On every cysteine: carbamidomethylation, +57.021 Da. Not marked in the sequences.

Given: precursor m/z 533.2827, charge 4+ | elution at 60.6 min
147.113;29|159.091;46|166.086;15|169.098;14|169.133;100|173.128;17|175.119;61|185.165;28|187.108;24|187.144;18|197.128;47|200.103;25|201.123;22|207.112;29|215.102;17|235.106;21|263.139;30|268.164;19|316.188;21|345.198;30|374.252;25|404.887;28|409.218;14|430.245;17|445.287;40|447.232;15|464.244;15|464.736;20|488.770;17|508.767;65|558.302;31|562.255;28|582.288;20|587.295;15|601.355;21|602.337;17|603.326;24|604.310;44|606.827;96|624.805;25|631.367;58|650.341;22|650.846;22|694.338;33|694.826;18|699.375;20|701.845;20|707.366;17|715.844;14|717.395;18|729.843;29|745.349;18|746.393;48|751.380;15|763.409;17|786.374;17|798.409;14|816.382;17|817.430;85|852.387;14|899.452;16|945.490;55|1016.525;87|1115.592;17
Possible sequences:
1. VDKNFINSPVAQADWAAKR - 0.99
Molecular formula: C95H148N28O28 | Theoretical neutral mass: 2129.1018 Da | Mass error: -0.0 ppm | Intensity explained: 64% | Backbone bonds with an ion: 14 of 18 | Measured neutral mass: 2129.102 Da | Residues the ladder does not order: V1-D2, K3-F5, A17-K18
Assignments: 175.119 is y1 | 374.252 is y3 | 445.287 is y4 | 631.367 is y5 | 316.188 is y5²⁺ | 746.393 is y6 | 817.430 is y7 | 409.218 is y7²⁺ | 945.490 is y8 | 1016.525 is y9 | 508.767 is y9²⁺ | 1115.592 is y10 | 558.302 is y10²⁺ | 606.827 is y11²⁺ | 404.887 is y11³⁺ | 650.341 is y12²⁺ | 707.366 is y13²⁺ | 215.102 is b2 | 604.310 is b5 | 717.395 is b6 | 464.244 is y8-H2O²⁺ | 464.736 is y8-NH3²⁺ | 699.375 is b6-H2O | 187.108 is a2 | 169.133 is internal PV-CO | 197.128 is internal PV | 200.103 is internal AQ | 268.164 is internal PVA | 582.288 is internal PVAQAD | 159.091 is imm. W | 650.846 is y12²⁺ M+1

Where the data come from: The sample was prepared from Homo sapiens. Frag. method: HCD.